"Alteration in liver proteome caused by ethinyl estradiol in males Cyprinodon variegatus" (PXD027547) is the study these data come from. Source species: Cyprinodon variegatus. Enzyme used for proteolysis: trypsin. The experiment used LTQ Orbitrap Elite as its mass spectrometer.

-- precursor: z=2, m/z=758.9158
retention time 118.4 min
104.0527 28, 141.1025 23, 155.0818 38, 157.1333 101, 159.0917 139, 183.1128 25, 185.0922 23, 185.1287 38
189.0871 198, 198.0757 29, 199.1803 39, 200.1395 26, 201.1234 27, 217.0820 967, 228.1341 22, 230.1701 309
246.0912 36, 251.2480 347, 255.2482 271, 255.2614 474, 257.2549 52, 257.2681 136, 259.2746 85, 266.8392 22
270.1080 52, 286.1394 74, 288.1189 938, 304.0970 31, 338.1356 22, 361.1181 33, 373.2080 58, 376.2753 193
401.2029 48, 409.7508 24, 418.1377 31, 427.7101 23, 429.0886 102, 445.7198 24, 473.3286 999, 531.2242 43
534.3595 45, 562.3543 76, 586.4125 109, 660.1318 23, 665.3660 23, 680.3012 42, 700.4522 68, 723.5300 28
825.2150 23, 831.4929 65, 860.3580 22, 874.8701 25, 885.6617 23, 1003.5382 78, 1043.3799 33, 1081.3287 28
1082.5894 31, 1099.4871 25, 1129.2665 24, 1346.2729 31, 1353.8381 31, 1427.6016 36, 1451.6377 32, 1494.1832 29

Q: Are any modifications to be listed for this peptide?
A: Yes. To report: a TMT 6/10/11-plex tag on K12.

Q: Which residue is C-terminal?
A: K, that is, lysine.

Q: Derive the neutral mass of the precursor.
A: M = (m/z − 1.00728) × 2 = 1515.817 Da.

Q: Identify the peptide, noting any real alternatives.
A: SEAIIGDMNLPK[TMT6plex]
Est. probability: 99%

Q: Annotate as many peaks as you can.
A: immonium M 104.0527, internal-AI-CO 157.1333, internal-AI 185.1287, a2 189.0871, internal-NL-CO 200.1395, b2 217.0820, internal-NL 228.1341, tag ion 230.1701, internal-MN 246.0912, b3-H2O 270.1080, internal-IGD 286.1394, b3 288.1189, internal-GDM 304.0970, internal-DMN 361.1181, a4 373.2080, y1 376.2753, b4 401.2029, internal-GDMN 418.1377, y2 473.3286, y3 586.4125, y4 700.4522, y5 831.4929, y7 1003.5382

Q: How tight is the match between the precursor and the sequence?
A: The calculated m/z equals 758.9158; accordingly, the error equals +0.1 ppm.

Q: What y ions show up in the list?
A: y1, y2, y3, y4, y5 and y7.

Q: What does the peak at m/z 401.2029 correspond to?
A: m/z 401.2029 is identified as b4, representing the first 4 residues (SEAI), charge 1+.

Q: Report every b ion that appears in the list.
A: b2, b3 and b4.